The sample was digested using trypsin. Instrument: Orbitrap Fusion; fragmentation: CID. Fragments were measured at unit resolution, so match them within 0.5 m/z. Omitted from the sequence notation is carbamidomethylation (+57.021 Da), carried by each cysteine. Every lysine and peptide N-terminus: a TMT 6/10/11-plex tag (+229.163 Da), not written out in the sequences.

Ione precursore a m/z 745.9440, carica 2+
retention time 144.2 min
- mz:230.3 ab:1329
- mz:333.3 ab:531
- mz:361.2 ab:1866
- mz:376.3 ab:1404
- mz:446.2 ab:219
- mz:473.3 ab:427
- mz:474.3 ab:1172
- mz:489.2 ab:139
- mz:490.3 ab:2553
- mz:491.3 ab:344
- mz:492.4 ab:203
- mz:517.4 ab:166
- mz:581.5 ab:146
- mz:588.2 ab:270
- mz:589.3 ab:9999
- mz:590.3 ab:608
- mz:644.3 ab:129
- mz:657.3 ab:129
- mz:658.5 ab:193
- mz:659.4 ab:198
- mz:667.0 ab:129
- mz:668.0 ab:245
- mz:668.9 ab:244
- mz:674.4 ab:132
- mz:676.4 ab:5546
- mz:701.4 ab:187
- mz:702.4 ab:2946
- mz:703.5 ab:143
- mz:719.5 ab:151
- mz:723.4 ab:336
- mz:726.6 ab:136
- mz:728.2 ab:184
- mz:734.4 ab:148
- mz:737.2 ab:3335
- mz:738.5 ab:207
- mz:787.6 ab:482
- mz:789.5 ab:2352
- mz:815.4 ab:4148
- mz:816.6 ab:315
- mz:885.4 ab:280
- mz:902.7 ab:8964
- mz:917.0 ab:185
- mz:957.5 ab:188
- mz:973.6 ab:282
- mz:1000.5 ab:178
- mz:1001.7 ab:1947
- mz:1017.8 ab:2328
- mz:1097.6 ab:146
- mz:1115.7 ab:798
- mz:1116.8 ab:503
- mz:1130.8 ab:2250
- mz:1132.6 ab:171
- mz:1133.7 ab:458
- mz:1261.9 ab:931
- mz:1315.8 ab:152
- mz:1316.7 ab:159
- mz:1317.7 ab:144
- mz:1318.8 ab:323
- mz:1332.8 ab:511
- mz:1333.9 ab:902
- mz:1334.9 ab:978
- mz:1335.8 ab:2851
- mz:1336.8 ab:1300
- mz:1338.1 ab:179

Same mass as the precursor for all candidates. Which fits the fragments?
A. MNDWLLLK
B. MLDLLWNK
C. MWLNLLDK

B. Ion matches (b and y): 6 for A, 14 for B and 6 for C.

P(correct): 0.99
Fragment ions: 333.3 a(1), 361.2 b(1), 376.3 y(1), 446.2 a(2), 473.3 y(2)-NH3, 474.3 b(2), 490.3 y(2), 491.3 y(2) isotope, 589.3 b(3), 590.3 b(3) isotope, 676.4 y(3), 702.4 b(4), 703.5 b(4) isotope, 737.2 parent-H2O^2+, 787.6 a(5), 789.5 y(4), 815.4 b(5), 816.6 b(5) isotope, 885.4 y(5)-NH3, 902.7 y(5), 973.6 a(6), 1001.7 b(6), 1017.8 y(6), 1115.7 b(7), 1116.8 b(7) isotope, 1130.8 y(7)